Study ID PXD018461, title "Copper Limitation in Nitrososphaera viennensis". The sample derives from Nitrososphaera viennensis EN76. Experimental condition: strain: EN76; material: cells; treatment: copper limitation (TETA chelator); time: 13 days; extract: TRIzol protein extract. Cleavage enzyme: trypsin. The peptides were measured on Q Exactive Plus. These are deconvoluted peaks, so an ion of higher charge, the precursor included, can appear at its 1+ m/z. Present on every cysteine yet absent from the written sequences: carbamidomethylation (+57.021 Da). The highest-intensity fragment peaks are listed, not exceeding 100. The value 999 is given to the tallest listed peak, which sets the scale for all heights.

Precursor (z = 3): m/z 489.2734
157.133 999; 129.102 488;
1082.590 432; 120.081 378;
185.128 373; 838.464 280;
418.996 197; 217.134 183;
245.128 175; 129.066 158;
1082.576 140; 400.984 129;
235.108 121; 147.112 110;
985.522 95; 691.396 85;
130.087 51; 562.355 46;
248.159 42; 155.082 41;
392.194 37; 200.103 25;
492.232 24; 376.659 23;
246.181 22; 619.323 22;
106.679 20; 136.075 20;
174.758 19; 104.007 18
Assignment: ALAGAPFFETSKVK
Confidence in the match: firm, 99%
Mods: none
Calculated monoisotopic mass: 1464.7977 Da
Mass error: +0.5 ppm
Share of listed intensity explained: 83%
Neutral mass: 1464.798 Da
Interpreted peaks: 120.081 is F immonium, 129.066 is int(AG), 129.102 is y1-H2O, 130.087 is y1-NH3, 147.112 is y1, 157.133 is a2, 185.128 is b2, 200.103 is int(AGA), 217.134 is int(PF-CO), 245.128 is int(PF), 246.181 is y2, 392.194 is int(PFF), 562.355 is y5, 691.396 is y6, 838.464 is y7, 985.522 is y8, 1082.590 is y9